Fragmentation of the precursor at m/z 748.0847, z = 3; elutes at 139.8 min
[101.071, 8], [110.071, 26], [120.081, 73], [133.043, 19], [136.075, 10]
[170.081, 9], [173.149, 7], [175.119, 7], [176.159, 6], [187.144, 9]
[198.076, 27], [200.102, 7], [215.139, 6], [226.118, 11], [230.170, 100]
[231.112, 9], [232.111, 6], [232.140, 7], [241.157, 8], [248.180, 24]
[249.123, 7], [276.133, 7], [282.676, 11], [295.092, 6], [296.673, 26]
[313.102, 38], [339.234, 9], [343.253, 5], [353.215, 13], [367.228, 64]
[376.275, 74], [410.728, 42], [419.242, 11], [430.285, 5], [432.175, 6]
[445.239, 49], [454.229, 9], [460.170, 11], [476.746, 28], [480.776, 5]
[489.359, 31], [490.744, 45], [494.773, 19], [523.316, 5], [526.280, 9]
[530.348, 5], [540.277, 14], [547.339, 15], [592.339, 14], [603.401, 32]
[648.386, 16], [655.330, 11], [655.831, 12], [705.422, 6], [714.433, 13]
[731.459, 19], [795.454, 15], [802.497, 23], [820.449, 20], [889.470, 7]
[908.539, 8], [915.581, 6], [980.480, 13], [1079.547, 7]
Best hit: (+229.16)-HPQLDC(+57.02)VFTLAQNLK(+229.16)
Confidence: almost certain
Mods: a TMT 6/10/11-plex tag on the N-terminus, carbamidomethylation on C6 and a TMT 6/10/11-plex tag on K15
Mass error: -1.0 ppm
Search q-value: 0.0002
Neutral mass: 2241.232 Da
Peak identities:
m/z 101.071: imm Q
m/z 110.071: imm H
m/z 120.081: imm F
m/z 133.043: imm C(cam)
m/z 187.144: internal-TL-CO
m/z 200.102: internal-AQ
m/z 215.139: internal-TL
m/z 226.118: internal-PQ
m/z 230.170: intact tag
m/z 231.112: internal-FT-H2O
m/z 249.123: internal-FT
m/z 296.673: b3++
m/z 339.234: a1
m/z 353.215: b4++
m/z 367.228: b1
m/z 376.275: y1
m/z 410.728: b5++
m/z 454.229: internal-PQLD
m/z 489.359: y2
m/z 490.744: b6++
m/z 540.277: b7++
m/z 592.339: b3
m/z 603.401: y3
m/z 655.330: b9-H2O++
m/z 655.831: b9-H2O++ isotope
m/z 705.422: b4
m/z 714.433: y4-NH3
m/z 731.459: y4
m/z 802.497: y5
m/z 820.449: b5
m/z 915.581: y6
m/z 980.480: b6
m/z 1079.547: b7

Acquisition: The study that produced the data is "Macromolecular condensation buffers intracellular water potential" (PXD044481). The analysed material came from Mus musculus. Sample conditions: material: primary lung fibroblasts; tmt channels: control, hypoosmotic, hyperosmotic, low temperature, high temperature (duplicates) mixed in one run. Cleavage enzyme: trypsin. Fragment spectra were generated by HCD and measured on Q Exactive.